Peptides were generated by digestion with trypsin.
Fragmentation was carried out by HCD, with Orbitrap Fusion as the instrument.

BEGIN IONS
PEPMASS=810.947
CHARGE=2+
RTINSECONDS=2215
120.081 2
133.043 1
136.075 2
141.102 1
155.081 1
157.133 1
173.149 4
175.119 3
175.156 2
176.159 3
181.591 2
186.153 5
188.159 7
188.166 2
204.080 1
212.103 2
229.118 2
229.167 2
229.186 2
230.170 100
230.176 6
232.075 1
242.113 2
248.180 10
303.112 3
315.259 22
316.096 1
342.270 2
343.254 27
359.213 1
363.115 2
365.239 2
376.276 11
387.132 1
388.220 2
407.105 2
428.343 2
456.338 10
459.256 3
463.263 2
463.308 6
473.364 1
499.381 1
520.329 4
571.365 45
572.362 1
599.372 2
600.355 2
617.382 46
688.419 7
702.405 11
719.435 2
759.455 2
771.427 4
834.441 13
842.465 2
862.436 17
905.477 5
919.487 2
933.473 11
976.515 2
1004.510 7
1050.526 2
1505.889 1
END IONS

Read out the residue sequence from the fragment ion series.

Precursor: m/z 810.947; charge: 2+; neutral mass: 1619.879 Da.

In the y series, reading runs from the C-terminus and begins at water plus a proton (19.018):
y1 376.276: +357.258 = K(+229.16)
y2 463.308: +87.032 = S
y3 520.329: +57.021 = G
y4 617.382: +97.053 = P
y5 688.419: +71.037 = A
y6 759.455: +71.036 = A
y7 919.487: +160.032 = C(+57.02)
y8 1050.526: +131.039 = M
Delta mass, final y ion to intact peptide (MH+): 570.36 = residues left unassigned

Take a proton (1.007) as the start and read the b series from the N-terminus:
b1 343.254: +342.247 = L/I with the terminal +229.16
b2 456.338: +113.084 = L/I
b3 571.365: +115.027 = D
b4 702.405: +131.040 = M
b5 862.436: +160.031 = C(+57.02)
b6 933.473: +71.037 = A
b7 1004.510: +71.037 = A

Match: [+229.1629]-ILDMC[+57.0215]AAPGSK[+229.1629], calculated mass 1619.878 Da. The steps do not tell L from I, so the letters chosen there are not shown by the ladders.

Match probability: 99%
Annotated peaks:
whole tag: 230.170
y4: 617.382
b3: 571.365
b1: 343.254
a1: 315.259
b5: 862.436
a5: 834.441
y1: 376.276
b4: 702.405
b6: 933.473
b2: 456.338
y5: 688.419
b7: 1004.510
y2: 463.308
a6: 905.477
y3: 520.329
internal-C[+57.0215]AA: 303.112
y7: 919.487
internal-MC[+57.0215]A: 363.115
y8: 1050.526
internal-DMC[+57.0215]: 407.105
internal-LD: 229.118
y4-NH3: 600.355
y6: 759.455
a2: 428.343
internal-PGS: 242.113
a7: 976.515
y4-H2O: 599.372
internal-C[+57.0215]A-CO: 204.080
C(cam) immonium: 133.043
internal-PG: 155.081
internal-C[+57.0215]A: 232.075